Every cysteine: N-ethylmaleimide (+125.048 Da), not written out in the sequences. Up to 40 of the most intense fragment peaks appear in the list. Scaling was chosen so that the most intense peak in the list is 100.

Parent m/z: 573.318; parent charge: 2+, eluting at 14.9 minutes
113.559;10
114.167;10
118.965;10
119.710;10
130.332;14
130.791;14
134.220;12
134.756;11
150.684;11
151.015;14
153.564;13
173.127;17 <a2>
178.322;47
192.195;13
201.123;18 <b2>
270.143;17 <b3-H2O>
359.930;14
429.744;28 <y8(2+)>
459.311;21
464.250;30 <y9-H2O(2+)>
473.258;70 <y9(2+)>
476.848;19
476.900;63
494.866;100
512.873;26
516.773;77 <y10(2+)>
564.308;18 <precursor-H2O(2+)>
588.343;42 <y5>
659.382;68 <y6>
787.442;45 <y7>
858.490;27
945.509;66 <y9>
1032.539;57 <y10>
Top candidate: LSSAQAEGVRK
How sure: low
Runners-up: ISSAQAEGVRK (low)

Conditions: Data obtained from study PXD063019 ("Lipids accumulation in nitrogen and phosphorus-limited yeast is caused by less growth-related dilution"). Organisms in this study: Yarrowia lipolytica and Rhodotorula toruloides. Experimental condition: strain: IFO0880; material: cells; method: label-free data-dependent acquisition, Orbitrap Fusion Lumos. The sample was digested using trypsin. The experiment used HCD for fragmentation.